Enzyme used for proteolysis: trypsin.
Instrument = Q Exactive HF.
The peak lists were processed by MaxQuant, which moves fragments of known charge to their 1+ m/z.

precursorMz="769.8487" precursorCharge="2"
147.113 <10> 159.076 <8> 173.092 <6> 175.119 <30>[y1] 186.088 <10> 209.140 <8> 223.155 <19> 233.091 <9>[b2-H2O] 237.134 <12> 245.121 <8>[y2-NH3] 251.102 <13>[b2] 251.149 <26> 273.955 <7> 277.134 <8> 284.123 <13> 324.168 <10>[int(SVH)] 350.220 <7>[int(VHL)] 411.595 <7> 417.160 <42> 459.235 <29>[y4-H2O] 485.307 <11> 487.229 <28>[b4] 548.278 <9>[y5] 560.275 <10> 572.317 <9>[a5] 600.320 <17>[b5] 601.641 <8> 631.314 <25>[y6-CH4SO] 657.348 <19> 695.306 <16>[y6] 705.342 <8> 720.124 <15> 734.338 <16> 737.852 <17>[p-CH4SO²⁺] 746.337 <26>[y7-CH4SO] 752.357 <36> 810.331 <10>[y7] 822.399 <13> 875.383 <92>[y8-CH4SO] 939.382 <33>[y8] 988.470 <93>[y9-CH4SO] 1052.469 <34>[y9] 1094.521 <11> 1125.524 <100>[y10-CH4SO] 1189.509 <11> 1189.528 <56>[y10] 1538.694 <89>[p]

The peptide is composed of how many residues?
13 residues.

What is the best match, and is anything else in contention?
YSVHLEDM[+15.9949]ATNSR
Certainty: 0.99

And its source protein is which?
Vezatin (VEZT, Q9HBM0), residues 200 to 212.

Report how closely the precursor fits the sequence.
The deviation from the calculated m/z of 769.8488 is -0.2 ppm.

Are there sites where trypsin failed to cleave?
It has none.

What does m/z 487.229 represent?
mz=487.229; ion=b4; description=the first 4 residues (YSVH), charge 1+